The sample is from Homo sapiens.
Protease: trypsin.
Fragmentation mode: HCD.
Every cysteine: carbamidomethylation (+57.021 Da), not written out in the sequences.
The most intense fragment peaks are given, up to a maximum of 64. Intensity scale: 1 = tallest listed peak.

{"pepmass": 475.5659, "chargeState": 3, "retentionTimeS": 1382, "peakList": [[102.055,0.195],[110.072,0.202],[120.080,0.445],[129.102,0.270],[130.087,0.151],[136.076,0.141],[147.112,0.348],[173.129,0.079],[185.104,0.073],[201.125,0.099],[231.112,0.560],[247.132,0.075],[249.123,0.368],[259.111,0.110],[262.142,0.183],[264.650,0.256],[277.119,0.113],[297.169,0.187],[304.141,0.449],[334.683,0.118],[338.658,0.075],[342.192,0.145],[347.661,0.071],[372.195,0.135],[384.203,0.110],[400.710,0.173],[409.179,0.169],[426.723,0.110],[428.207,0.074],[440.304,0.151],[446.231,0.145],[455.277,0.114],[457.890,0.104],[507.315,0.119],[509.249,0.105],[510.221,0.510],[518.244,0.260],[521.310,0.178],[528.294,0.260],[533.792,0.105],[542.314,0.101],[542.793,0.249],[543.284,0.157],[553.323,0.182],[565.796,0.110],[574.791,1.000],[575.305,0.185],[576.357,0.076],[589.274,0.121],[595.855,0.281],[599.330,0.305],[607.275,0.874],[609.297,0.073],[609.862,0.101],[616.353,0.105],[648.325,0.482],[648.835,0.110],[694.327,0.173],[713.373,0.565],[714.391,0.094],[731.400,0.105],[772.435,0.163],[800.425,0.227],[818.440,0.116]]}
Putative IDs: {"EFLRANSPTM(ox)DK": "near certain, 99%"}
Chemical formula: C60H97N17O21S | Matched intensity: 62% | Backbone bonds with an ion: 9 of 11 | Protein's organism: Homo sapiens | Observed mass: 1423.676 Da | Residues the ladder does not order: R4-N6
Fragment assignments: a1 = 102.055 | imm(F) = 120.080 | y1-H2O = 129.102 | y1-NH3 = 130.087 | y1 = 147.112 | a2 = 249.123 | b2-H2O = 259.111 | y2 = 262.142 | b4-H2O(2+) = 264.650 | b2 = 277.119 | y5(2+) = 304.141 | y6-H2O(2+) = 338.658 | y6(2+) = 347.661 | b3-H2O = 372.195 | b7-H2O(2+) = 400.710 | y3 = 409.179 | y9-H2O(2+) = 509.249 | y4 = 510.221 | y9(2+) = 518.244 | b4-H2O = 528.294 | y10-CH4SO(2+) = 542.793 | y10-H2O(2+) = 565.796 | y10(2+) = 574.791 | y5-H2O = 589.274 | b5-H2O = 599.330 | y5 = 607.275 | y11(2+) = 648.325 | b6-H2O = 713.373